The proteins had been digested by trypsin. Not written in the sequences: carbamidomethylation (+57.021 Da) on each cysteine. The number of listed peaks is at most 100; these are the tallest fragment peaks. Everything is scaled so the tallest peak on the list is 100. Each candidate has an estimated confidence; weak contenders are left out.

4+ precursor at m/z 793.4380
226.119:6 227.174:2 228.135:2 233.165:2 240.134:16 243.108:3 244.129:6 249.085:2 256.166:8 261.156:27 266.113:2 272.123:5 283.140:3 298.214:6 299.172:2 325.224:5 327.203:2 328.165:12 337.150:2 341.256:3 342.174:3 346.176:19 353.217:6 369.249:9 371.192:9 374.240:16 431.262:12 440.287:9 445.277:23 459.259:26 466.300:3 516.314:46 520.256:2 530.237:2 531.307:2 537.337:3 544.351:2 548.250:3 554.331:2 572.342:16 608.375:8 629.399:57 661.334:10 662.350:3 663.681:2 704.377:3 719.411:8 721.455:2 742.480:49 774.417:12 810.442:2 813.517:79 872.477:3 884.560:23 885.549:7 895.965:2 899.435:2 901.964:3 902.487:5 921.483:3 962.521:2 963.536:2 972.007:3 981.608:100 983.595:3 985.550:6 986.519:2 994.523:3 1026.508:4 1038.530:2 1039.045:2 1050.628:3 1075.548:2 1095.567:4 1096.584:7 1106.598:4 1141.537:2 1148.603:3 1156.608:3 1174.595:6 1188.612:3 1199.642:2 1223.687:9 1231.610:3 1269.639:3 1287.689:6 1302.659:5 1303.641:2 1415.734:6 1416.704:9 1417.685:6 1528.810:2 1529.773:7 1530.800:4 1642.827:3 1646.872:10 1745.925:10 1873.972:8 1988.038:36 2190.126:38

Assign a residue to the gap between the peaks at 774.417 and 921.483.
The match is phenylalanine (F): gap 147.066, residue mass 147.068.

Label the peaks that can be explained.
| m/z | ion |
|---|---|
| 981.61 | y10+ |
| 813.52 | y8+ |
| 629.40 | y6+ |
| 742.48 | y7+ |
| 516.31 | y5+ |
| 2190.13 | b21+ |
| 1988.04 | b19-NH3+ |
| 261.16 | y2+ |
| 459.26 | int(PTFI) |
| 884.56 | y9+ |
| 445.28 | y4+ |
| 346.18 | int(PTF) |
| 572.34 | int(PTFII) |
| 374.24 | y3+ |
| 240.13 | int(PAA) |
| 774.42 | b7+ |
| 328.17 | int(PTF-H2O) |
| 661.33 | b6+ |
| 371.19 | int(VGDV) |
| 369.25 | int(AAIL) |
| 256.17 | int(VVG) |
| 719.41 | int(PTFIIF) |
| 298.21 | int(AIL) |
| 244.13 | y2-NH3+ |
| 353.22 | int(PAAI) |
| 272.12 | int(VGD) |
| 1095.57 | b21++ |
| 466.30 | int(PAAIL) |
| 548.25 | b5+ |
| 342.17 | int(VGAN) |
| 243.11 | int(GAN) |
| 921.48 | b8+ |
| 994.52 | b19-NH3++ |
| 537.34 | int(PAAILA) |
| 283.14 | int(ANP) |
| 227.17 | int(II) |
| 530.24 | b5-H2O+ |
| 327.20 | int(VVGA) |
| 1038.53 | b20++ |
| 520.26 | a5+ |
| 228.14 | int(LN) |
| 299.17 | int(ALN) |

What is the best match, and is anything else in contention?
#1 AMPTFIIFKDGEKVGDVVGANPAAILAALNK (firm, 99%)